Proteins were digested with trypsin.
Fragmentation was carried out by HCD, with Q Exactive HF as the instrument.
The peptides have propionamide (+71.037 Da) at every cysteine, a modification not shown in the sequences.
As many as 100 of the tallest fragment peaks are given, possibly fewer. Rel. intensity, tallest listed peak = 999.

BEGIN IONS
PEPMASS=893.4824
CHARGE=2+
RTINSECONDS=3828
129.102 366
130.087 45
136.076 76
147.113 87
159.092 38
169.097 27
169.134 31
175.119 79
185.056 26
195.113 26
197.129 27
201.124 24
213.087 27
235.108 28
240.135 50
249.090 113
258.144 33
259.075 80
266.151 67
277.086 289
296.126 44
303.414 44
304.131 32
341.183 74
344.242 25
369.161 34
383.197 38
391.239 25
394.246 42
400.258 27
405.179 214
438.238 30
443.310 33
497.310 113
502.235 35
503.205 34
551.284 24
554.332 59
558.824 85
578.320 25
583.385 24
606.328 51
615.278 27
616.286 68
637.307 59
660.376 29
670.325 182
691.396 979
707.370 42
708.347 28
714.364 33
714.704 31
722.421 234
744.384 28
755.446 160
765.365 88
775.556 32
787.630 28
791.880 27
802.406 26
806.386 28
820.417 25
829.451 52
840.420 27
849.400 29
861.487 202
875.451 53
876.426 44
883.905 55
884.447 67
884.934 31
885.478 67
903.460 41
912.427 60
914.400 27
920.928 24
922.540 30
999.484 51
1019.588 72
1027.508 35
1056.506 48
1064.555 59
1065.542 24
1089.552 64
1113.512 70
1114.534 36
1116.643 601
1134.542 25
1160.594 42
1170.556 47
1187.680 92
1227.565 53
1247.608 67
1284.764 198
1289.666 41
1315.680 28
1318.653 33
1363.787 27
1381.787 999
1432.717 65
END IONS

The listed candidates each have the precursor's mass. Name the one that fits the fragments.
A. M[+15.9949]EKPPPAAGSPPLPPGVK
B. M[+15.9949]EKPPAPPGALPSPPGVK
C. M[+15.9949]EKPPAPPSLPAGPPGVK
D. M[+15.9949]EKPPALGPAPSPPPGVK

It's C: M[+15.9949]EKPPAPPSLPAGPPGVK. Per candidate, the matched b and y ions number 13 for A, 17 for B, 19 for C and 16 for D.

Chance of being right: 99%
Peak identities: y1 +K at 147.113, y4 +PGV at 400.258, y5 +P at 497.310, y6 +G at 554.332, y8 +PA at 722.421, y10 +SL at 922.540, y11 +P at 1019.588, y12 +P at 1116.643, y12(2+) at 558.824, y13 +A at 1187.680, y15 +PP at 1381.787, y15(2+) at 691.396, y16(2+) +K at 755.446, b2 +M[+15.9949]E at 277.086, b3 +K at 405.179, b4 +P at 502.235, b6 +PA at 670.325, b10 at 1064.555, b13 +PAG at 1289.666, y1-H2O at 129.102, y1-NH3 at 130.087, y15-H2O at 1363.787, b2-CH4SO at 213.087, b2-H2O at 259.075, b3-CH4SO at 341.183, b4-CH4SO at 438.238, b6-CH4SO at 606.328, a2 at 249.090, prec-CH4SO(2+) at 861.487, internal-PA at 169.097, internal-PP at 195.113, internal-SL at 201.124, internal-EK-H2O at 240.135, internal-EK at 258.144, internal-PPA at 266.151, internal-KPPA at 394.246